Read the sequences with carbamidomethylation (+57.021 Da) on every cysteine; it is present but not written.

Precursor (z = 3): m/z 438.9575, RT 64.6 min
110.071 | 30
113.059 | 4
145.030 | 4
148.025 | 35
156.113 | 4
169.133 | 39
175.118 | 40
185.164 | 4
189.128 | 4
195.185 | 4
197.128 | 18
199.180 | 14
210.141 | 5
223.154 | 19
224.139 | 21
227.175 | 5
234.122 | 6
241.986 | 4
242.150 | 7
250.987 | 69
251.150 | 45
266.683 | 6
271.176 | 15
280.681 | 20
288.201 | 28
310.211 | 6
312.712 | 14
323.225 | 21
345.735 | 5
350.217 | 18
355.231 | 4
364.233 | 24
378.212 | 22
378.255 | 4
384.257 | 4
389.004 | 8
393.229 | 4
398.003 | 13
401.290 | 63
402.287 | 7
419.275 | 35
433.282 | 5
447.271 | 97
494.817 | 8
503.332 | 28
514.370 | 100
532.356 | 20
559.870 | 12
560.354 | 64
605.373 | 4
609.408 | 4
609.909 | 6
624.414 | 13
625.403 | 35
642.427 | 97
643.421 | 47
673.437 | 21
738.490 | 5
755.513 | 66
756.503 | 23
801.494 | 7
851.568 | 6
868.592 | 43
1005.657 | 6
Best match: PVLHLLQLLLR [99%]
PTMs: none
Chemical formula: C63H111N17O13
Calculated monoisotopic mass: 1313.8547 Da
Intensity explained: 77%
Bonds covered: 10 of 10
Protein match: von Willebrand factor C and EGF domain-containing protein (VWCE, Q96DN2)
Organism: Homo sapiens
Measured neutral mass: 1313.851 Da
Marked peaks:
110.07	immonium H
169.13	a2
175.12	y1
197.13	b2
199.18	int LL-28
223.15	int LH-28
224.14	b4^2
227.18	int LL
242.15	int LQ
251.15	int LH
271.18	y2-17
280.68	b5^2
288.20	y2
310.21	b3
350.22	int VLH
355.23	int LLQ
364.23	int LHL
378.26	y6^2
384.26	y3-17
401.29	y3
419.28	a4
433.28	p-17^3
447.27	b4
494.82	y8-17^2
503.33	y8^2
514.37	y4
532.36	a5
559.87	y9^2
560.35	b5
609.41	y10^2
609.91	y10^2 13C
625.40	y5-17
642.43	y5
673.44	b6
738.49	y6-17
755.51	y6
801.49	b7
851.57	y7-17
868.59	y7
1005.66	y8

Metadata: Species sampled: Homo sapiens. For digestion, trypsin was used. The technique used to fragment the peptides was HCD.